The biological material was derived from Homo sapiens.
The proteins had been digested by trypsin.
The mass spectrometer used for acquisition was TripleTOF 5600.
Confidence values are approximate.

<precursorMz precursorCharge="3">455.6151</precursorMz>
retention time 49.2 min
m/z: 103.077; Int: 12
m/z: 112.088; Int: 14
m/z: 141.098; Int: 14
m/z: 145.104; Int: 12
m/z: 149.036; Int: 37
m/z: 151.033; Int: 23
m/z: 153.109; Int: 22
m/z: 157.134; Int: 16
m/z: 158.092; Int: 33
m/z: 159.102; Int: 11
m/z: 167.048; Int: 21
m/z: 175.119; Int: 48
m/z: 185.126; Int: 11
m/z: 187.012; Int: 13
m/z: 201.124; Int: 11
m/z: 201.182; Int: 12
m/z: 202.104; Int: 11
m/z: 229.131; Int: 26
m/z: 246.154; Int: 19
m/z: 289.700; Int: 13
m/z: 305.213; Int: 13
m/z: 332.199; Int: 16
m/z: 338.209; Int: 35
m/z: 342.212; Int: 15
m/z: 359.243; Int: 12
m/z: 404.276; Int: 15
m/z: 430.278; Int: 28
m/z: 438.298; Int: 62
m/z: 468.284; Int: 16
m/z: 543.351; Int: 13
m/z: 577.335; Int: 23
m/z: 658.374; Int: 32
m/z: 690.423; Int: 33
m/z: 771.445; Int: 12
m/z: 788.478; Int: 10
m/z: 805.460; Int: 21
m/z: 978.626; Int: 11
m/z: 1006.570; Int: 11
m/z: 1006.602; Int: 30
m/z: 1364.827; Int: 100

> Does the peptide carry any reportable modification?
Yes. Modification list: an iTRAQ 8-plex tag on the N-terminus.

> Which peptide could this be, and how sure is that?
[iTRAQ8plex]-VRDLFALAR
Probability: 99%
Other possibilities: none found

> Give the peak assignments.
| m/z | ion |
|---|---|
| 175.119 | y(1) |
| 246.154 | y(2) |
| 359.243 | y(3) |
| 430.278 | y(4) |
| 577.335 | y(5) |
| 690.423 | y(6) |
| 805.460 | y(7) |
| 404.276 | b(1) |
| 338.209 | b(3) 2+ |
| 788.478 | b(4) |
| 468.284 | b(5) 2+ |
| 1006.602 | b(6) |
| 158.092 | y(1)-NH3 |
| 229.131 | y(2)-NH3 |
| 342.212 | y(3)-NH3 |
| 543.351 | b(2)-NH3 |
| 658.374 | b(3)-NH3 |
| 1364.827 | precursor |
| 157.134 | internal-AL-CO |
| 185.126 | internal-AL |
| 332.199 | internal-LFA |
| 112.088 | imm(R-NH3) |
| 305.213 | tag ion |

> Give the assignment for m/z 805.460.
The ion y(7) gives the peak at m/z 805.460; it corresponds to the last 7 residues (DLFALAR), charge 1+.

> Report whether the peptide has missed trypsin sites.
1 in total, after R2.